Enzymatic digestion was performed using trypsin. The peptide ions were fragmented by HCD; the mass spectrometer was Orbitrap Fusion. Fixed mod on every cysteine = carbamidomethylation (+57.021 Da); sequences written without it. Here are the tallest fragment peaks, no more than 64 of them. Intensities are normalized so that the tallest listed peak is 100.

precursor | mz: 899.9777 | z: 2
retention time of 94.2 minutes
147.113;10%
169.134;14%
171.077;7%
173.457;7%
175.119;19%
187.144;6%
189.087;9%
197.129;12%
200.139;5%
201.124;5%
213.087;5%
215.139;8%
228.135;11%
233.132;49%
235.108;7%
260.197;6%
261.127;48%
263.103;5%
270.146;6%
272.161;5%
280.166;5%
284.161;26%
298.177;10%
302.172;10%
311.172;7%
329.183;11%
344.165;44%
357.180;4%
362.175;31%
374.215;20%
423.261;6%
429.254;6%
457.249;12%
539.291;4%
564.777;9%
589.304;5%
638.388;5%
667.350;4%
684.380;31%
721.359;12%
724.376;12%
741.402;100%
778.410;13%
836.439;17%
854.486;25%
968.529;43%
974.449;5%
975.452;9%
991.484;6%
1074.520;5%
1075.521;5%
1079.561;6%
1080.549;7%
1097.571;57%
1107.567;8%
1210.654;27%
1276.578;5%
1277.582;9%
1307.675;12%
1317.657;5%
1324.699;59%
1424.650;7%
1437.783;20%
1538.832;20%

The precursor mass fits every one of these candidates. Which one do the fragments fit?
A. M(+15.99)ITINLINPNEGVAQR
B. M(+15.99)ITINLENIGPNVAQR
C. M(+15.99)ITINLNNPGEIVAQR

M(+15.99)ITINLENIGPNVAQR, option B.

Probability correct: 0.99
Marked peaks: y1 at 175.119, int IT-28 at 187.144, b2-64 at 197.129, int IN-28 at 200.139, int IT at 215.139, int IN at 228.135, a2 at 233.132, b2 at 261.127, b3-64 at 298.177, int PNV at 311.172, int TIN at 329.183, b3-18 at 344.165, int NLE at 357.180, b3 at 362.175, y3 at 374.215, b4-18 at 457.249, b5 at 589.304, b6-64 at 638.388, y6-17 at 667.350, y6 at 684.380, y7-17 at 724.376, y7 at 741.402, y8 at 854.486, y9 at 968.529, y10-18 at 1079.561, y10-17 at 1080.549, y10 at 1097.571, y11 at 1210.654, y12-17 at 1307.675, y12 at 1324.699, y13 at 1437.783, y14 at 1538.832